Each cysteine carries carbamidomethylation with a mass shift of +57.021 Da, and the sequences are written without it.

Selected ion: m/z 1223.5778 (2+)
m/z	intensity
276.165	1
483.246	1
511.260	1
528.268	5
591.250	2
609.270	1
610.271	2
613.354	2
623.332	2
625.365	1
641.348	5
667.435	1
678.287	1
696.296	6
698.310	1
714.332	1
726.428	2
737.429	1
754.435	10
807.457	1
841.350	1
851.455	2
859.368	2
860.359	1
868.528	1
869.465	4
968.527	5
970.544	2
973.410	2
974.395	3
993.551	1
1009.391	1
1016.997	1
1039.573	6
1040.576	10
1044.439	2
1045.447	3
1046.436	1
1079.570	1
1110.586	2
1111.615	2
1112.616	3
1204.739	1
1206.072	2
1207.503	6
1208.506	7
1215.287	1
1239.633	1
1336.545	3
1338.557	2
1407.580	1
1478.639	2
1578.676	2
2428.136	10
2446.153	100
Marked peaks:
- 276.165: y2
- 528.268: b5
- 591.250: y5-H2O
- 609.270: y5
- 613.354: a6
- 623.332: b6-H2O
- 641.348: b6
- 678.287: y6-H2O
- 696.296: y6
- 754.435: b7
- 841.350: y7-H2O
- 851.455: b8-H2O
- 859.368: y7
- 869.465: b8
- 968.527: b9
- 973.410: y8
- 1039.573: b10
- 1044.439: y9
- 1110.586: b11
- 1207.503: y10
- 1208.506: y10 isotope
- 1239.633: b12
- 1336.545: y11
- 1407.580: y12
- 1478.639: y13
- 2446.153: prec
Leading candidate: EGDLLLLDVAAEYANYSSDMTR
Confidence in the match: very high
Mods: none; Monoisotopic mass: 2445.1370 Da; Error: +1.7 ppm; Bond coverage: 14 of 21; Organism: Flavobacterium johnsoniae; Observed mass: 2445.141 Da

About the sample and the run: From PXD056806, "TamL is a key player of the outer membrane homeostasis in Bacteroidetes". Taxonomy: Flavobacterium johnsoniae. Sample conditions: medium: CYE medium. Digestion protease: trypsin. The spectra were recorded on timsTOF Pro.